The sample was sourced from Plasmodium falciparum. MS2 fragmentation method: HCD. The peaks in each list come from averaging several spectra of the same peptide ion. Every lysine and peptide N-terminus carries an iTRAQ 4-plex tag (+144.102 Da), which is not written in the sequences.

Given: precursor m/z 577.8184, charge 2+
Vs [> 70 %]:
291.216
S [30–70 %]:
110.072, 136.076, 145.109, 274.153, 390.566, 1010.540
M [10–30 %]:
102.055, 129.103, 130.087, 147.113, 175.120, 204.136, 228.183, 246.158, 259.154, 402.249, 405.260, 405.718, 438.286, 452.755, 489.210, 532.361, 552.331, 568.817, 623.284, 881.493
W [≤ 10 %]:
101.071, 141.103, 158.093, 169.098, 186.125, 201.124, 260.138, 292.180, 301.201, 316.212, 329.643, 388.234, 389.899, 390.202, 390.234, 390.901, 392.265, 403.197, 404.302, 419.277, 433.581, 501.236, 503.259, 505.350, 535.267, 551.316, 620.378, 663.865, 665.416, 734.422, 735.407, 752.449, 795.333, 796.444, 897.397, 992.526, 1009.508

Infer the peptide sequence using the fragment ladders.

Neutral precursor mass: 1153.622 Da, from m/z 577.8184 at charge 2+.

Reading the y ions from the C-terminus, with water plus a proton (19.018) as the start:
y1 291.216: +272.198 = K(+144.10)
y2 438.286: +147.070 = F
y3 552.331: +114.045 = N
y4 665.416: +113.085 = L/I
y5 752.449: +87.033 = S
y6 881.493: +129.044 = E
Difference between MH+ and the last y ion: 273.14 = E with the terminal +144.10

From a start of one proton (1.007), the b ions read from the N-terminal end:
b1 274.153: +273.146 = E with the terminal +144.10
b2 403.197: +129.044 = E

Matched to EESLNFK, 1153.622 Da calc. The ladders do not distinguish L from I.

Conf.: 99%
Annotation: immonium E = 102.055, whole tag = 145.109, a1 = 246.158, b1 = 274.153, y1 = 291.216, b2 = 403.197, y2 = 438.286, y3 = 552.331, prec-18^2+ = 568.817, y4 = 665.416, y5 = 752.449, y6 = 881.493